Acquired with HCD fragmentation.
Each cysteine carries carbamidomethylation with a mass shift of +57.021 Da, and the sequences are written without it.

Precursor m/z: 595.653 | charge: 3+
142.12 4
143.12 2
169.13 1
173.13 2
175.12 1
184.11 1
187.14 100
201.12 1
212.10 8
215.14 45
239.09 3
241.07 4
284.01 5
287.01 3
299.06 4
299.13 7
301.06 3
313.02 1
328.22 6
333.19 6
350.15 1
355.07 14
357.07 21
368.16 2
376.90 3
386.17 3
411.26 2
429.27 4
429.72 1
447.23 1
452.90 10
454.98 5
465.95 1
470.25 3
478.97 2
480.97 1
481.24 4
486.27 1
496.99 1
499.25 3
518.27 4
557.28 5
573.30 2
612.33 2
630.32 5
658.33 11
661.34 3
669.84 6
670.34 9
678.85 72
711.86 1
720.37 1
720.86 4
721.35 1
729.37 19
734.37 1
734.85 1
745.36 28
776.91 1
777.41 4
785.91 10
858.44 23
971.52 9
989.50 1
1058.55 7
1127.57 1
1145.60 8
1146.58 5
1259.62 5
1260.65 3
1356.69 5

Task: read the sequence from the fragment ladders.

With a charge of 3+, the precursor at m/z 595.653 amounts to 1783.937 Da as a neutral molecule.

Stepping through the y ions from the C-terminus, beginning from water plus a proton (19.018):
y1 175.12: +156.10 = R
y3 333.19: +158.07 = a gap, perhaps A + S, or G + T
y4 470.25: +137.06 = H
y5 557.28: +87.03 = S
y6 658.33: +101.05 = T
y7 745.36: +87.03 = S
y8 858.44: +113.08 = L/I
y9 971.52: +113.08 = L/I
y10 1058.55: +87.03 = S
y11 1145.60: +87.05 = S
y12 1259.62: +114.02 = N
y13 1356.69: +97.07 = P
Subtract the last y ion from the whole peptide (MH+): 428.25 = a gap, left open

With a proton (1.007) as the starting point, the b ladder from the N-terminus reads:
b2 215.14: +214.13 = a gap, perhaps L/I + T
b3 328.22: +113.08 = L/I
b4 429.27: +101.05 = T

Partial sequence: (214.13 Da)LTPNSSLLSTSH(158.07 Da)R. Read L as L or I.

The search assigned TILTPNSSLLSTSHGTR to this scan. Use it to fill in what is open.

- TI: calculated 214.132, observed 214.13
- GT: calculated 158.069, observed 158.07
Calculated mass 1783.943 Da; observed 1783.937 Da.

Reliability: very strong, 99%
Annotated peaks:
ion	m/z
y1	175.12
y3	333.19
y4	470.25
y5	557.28
y6	658.33
y7	745.36
y8	858.44
y8++	429.72
y9	971.52
y9++	486.27
y10	1058.55
y11	1145.60
y11++	573.30
y12	1259.62
y12++	630.32
y13	1356.69
y13++	678.85
y14++	729.37
y15++	785.91
b2	215.14
b3	328.22
b4	429.27
y11-H2O	1127.57
y13-H2O++	669.84
y13-NH3++	670.34
y14-H2O++	720.37
y14-NH3++	720.86
y15-H2O++	776.91
y15-NH3++	777.41
b4-H2O	411.26
a2	187.14
int SL-CO	173.13
int PN-CO	184.11
int SL	201.12
int PN	212.10
int PNS	299.13
int PNSS	386.17
int PNSSL	499.25
int PNSSLL	612.33